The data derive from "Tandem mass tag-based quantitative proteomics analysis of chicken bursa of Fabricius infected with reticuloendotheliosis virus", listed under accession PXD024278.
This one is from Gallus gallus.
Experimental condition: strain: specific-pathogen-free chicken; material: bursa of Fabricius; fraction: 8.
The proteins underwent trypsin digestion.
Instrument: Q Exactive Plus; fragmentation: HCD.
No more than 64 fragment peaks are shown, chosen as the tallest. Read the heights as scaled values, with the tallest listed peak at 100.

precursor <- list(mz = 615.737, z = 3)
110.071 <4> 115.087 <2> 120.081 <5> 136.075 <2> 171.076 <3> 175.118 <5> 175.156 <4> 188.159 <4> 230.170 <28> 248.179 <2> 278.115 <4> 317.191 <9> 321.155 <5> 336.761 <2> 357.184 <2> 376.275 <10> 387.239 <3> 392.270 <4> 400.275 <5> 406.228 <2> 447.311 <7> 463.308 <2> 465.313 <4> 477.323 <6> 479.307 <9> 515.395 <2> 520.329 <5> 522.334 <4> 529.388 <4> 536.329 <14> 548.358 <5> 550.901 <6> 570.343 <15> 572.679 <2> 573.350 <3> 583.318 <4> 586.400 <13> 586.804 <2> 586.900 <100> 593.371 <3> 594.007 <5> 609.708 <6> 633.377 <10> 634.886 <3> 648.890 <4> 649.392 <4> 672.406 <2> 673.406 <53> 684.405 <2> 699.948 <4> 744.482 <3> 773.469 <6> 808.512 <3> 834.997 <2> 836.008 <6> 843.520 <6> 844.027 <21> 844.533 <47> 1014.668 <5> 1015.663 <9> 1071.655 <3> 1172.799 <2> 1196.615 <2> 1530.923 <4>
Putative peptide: [TMT6plex]-K[TMT6plex]IK[TMT6plex]DPEAK[TMT6plex] (0.95)
Modifications: a TMT 6/10/11-plex tag on the N-terminus, a TMT 6/10/11-plex tag on K1, a TMT 6/10/11-plex tag on K3 and a TMT 6/10/11-plex tag on K8
Formula: C73[13C]16H153N15[15N]4O21
Explained intensity: 43%
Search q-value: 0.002
Stretches of unproven order: K1-I2, P5-E6
Ions assigned:
376.28  y1
447.31  y2
673.41  y4
573.35  y6++
529.39  b3++
1172.80  b4
586.90  b4++
699.95  b6++
570.34  K[TMT6plex]DP internal
230.17  whole tag